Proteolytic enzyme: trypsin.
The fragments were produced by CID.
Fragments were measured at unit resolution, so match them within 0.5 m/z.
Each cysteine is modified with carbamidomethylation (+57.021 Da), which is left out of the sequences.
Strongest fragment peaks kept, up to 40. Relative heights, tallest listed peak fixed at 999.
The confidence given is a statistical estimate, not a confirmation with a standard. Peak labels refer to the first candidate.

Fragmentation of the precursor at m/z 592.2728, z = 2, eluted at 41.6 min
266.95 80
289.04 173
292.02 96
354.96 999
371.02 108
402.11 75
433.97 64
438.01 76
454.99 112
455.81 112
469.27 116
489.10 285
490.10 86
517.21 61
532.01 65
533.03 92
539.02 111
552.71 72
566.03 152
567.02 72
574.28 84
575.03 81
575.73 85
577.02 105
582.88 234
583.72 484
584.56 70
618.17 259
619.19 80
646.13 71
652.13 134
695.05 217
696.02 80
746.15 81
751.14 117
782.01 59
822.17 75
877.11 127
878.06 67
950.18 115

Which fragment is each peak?
* 289.04 = y2
* 402.11 = y3
* 489.10 = y4
* 618.17 = y5
* 746.15 = y6
* 454.99 = y7++
* 438.01 = b3
* 566.03 = b4
* 695.05 = b5
* 782.01 = b6
* 490.10 = y4 iso1
* 567.02 = b4 iso1
* 619.19 = y5 iso1
* 696.02 = b5 iso1

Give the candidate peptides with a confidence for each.
[Gln->pyro-Glu]-QYYQESLNR
Estimated confidence: 99%